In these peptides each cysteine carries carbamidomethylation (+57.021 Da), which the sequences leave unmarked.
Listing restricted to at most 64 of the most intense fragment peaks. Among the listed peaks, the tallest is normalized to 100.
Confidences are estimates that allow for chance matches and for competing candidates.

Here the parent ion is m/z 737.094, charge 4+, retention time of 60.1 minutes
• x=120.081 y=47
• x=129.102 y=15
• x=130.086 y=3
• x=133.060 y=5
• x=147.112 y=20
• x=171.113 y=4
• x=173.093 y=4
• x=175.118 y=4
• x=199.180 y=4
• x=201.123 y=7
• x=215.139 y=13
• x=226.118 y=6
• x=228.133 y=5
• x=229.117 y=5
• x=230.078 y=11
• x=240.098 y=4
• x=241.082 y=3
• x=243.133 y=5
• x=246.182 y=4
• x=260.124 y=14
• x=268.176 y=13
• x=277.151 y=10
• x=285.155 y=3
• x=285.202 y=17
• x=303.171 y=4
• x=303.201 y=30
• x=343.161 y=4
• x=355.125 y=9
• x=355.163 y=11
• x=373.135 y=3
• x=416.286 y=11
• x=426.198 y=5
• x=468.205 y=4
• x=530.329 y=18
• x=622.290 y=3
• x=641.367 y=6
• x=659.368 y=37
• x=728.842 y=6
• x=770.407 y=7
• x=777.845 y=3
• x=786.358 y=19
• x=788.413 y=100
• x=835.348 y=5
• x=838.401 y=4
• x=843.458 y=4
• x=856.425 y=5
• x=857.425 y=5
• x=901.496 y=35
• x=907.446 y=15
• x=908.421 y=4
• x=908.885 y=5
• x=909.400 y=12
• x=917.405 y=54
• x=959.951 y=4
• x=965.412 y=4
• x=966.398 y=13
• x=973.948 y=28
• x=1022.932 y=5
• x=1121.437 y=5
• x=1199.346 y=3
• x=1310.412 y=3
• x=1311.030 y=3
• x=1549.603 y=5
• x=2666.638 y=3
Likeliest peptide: KRPS(+79.97)FDDRLEDDDFDLIEENLGVK
Confidence: 99%
Backbone bonds with an ion: 12 of 23; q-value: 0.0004; Protein match: Transcription elongation factor SPT6 (Supt6h, Q62383); Position in protein: 88-111; Order taken from the database: K1-R2, P3-D13
Peaks accounted for: 147.112 = y(1); 246.182 = y(2); 303.201 = y(3); 416.286 = y(4); 530.329 = y(5); 659.368 = y(6); 788.413 = y(7); 901.496 = y(8); 285.202 = b(2); 835.348 = b(13)++; 908.885 = b(14)++; 966.398 = b(15)++; 1022.932 = b(16)++; 129.102 = y(1)-H2O; 130.086 = y(1)-NH3; 641.367 = y(6)-H2O; 770.407 = y(7)-H2O; 268.176 = b(2)-NH3; 728.842 = b(12)-H3PO4++; 786.358 = b(13)-H3PO4++; 917.405 = b(15)-H3PO4++; 973.948 = b(16)-H3PO4++; 171.113 = int(LG); 201.123 = int(DL-CO); 215.139 = int(LE-CO); 228.133 = int(NL); 229.117 = int(DL); 243.133 = int(LE); 285.155 = int(NLG); 355.125 = int(EEN-H2O); 373.135 = int(EEN); 120.081 = Imm-F

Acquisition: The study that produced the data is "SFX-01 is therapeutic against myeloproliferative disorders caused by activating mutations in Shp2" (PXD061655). Sample: Mus musculus. The study tests whether the sulforaphane complex SFX-01 inhibits hyperactive Shp2 in a Ptpn11 D61G mouse model of Noonan syndrome. For phosphoproteomics, CD11b+ myeloid bone marrow cells from wild-type or Ptpn11 D61G heterozygous mice were treated with PBS or 10 µM SFX-01 for 2 h, and their phosphopeptides were profiled. The digest was prepared with trypsin. Run on Q Exactive.